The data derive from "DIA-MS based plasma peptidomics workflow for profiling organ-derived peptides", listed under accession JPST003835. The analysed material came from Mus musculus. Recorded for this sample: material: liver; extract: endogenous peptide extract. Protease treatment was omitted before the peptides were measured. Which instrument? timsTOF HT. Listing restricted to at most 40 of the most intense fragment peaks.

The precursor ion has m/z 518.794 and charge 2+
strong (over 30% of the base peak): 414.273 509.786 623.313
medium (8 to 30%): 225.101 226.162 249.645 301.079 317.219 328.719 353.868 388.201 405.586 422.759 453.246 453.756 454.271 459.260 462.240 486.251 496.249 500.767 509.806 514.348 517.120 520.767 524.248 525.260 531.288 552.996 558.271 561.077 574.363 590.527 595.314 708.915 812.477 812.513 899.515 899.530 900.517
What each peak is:
y3 +KGL: 317.219
y4 +P: 414.273
y8: 812.477
y9 +S: 899.515
b2 +HS: 225.101
b5 +GLE: 524.248
b6 +V: 623.313
b9^2 +PKG: 453.246
a5: 496.249
p-H2O^2: 509.786
y9 isotope: 900.517
Proposed sequence: HSGLEVPKGL
Probability correct: 99%
Modifications: none
Chemical formula: C46H77N13O14
Calculated mass: 1035.5713 Da
Explained intensity: 49%
Bonds covered: 6 of 9